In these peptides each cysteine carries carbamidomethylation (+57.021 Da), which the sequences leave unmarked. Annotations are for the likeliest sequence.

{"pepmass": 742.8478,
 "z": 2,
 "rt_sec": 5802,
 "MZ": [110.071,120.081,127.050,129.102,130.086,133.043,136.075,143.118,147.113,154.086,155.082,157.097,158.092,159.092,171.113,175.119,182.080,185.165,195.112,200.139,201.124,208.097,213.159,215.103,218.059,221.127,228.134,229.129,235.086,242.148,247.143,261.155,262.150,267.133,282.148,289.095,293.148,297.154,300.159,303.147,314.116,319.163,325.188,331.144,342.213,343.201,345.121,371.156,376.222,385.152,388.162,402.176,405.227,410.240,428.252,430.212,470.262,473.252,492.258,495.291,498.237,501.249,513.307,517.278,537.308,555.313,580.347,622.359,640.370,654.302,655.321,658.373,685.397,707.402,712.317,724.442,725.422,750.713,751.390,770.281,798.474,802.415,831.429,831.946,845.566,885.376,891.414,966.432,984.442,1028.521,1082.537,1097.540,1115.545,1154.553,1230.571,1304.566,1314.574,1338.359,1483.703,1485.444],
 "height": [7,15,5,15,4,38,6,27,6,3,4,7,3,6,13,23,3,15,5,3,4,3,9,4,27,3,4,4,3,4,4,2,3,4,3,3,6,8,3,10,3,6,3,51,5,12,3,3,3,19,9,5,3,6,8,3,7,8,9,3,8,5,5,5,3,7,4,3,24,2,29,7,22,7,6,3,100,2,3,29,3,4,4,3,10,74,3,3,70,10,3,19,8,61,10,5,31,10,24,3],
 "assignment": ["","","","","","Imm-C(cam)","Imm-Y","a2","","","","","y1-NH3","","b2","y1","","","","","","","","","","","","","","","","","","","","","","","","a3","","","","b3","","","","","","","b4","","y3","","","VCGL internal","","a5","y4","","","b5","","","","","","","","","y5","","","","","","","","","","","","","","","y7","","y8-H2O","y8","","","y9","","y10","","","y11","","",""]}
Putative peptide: AVCGLVDDYSMVR
How sure: 99%
Modified residues: only the fixed ones
Formula: C62H101N17O21S2
Theoretical neutral mass: 1483.6799 Da
Precursor error: +0.7 ppm
Source protein: GPN-loop GTPase 3 (Gpn3, G3V652)
Taxon: Rattus norvegicus
Neutral mass: 1483.681 Da

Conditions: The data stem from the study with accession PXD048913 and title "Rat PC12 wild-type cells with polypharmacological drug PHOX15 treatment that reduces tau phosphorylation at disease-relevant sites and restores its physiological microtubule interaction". The specimen is from Rattus norvegicus. NGF-differentiated PC12 cells were lysed in 8 M urea, reduced, alkylated and digested with trypsin/Lys-C; phosphopeptides were enriched with TiO2. Nano-LC on a PepMap C18 column, 180 min gradient, Q Exactive, label-free quantification. enzyme=trypsin. The measurements were made on Q Exactive.